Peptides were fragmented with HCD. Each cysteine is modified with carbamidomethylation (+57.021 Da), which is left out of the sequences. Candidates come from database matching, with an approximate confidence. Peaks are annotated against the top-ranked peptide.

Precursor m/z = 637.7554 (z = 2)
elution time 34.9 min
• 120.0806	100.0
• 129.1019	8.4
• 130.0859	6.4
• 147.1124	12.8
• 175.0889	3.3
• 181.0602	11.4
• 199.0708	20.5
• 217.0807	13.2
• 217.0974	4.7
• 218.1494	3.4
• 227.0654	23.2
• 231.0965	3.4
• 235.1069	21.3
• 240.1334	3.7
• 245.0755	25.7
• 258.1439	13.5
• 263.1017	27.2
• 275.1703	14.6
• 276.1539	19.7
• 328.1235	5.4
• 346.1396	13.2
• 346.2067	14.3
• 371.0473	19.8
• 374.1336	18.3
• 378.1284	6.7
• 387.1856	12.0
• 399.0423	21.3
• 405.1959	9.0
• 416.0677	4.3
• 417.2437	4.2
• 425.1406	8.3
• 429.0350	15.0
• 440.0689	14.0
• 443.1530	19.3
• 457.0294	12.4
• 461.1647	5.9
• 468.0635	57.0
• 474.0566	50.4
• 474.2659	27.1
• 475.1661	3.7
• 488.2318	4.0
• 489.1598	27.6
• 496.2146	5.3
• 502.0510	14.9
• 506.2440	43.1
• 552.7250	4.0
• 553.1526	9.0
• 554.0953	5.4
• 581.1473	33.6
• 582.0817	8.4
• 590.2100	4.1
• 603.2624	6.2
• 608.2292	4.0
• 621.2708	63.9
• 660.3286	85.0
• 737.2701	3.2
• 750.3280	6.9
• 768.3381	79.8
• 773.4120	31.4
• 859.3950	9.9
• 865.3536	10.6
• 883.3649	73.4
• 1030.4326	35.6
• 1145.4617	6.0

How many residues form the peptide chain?
Peptide length = 10 residues.

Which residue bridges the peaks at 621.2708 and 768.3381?
Difference 147.0673, in line with phenylalanine (F) (residue mass 147.0684).

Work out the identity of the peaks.
120.0806 Imm-F, 768.3381 y6, 883.3649 y7, 621.2708 y5, 506.2440 y4, 1030.4326 y8, 489.1598 b4-H2O, 263.1017 DF internal, 245.0755 b2, 227.0654 b2-H2O, 235.1069 DF-CO internal, 276.1539 y2, 374.1336 b3-H2O, 258.1439 y2-H2O, 217.0807 a2, 147.1124 y1, 387.1856 y3-H2O, 865.3536 y7-H2O, 405.1959 y3, 129.1019 y1-H2O, 750.3280 y6-H2O, 378.1284 DFD internal, 130.0859 y1-NH3, 603.2624 y5-H2O, 1145.4617 y9, 488.2318 y4-H2O, 475.1661 DTEE internal, 231.0965 TE internal

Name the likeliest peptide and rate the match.
EDFDFDTEEK
Reliability: firm

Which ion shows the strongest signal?
The peak at m/z 120.0806 belongs to Imm-F, i.e. the immonium ion of phenylalanine.

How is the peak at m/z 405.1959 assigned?
The m/z 405.1959 peak is y3, meaning the last 3 residues (EEK), charge 1+.

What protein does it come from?
Putative ankyrin repeat domain-containing protein 26-like protein (ANKRD26P1, Q6NSI1), residues 283 to 292.

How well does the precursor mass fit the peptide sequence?
m/z (calc) = 637.7566; error = -1.9 ppm.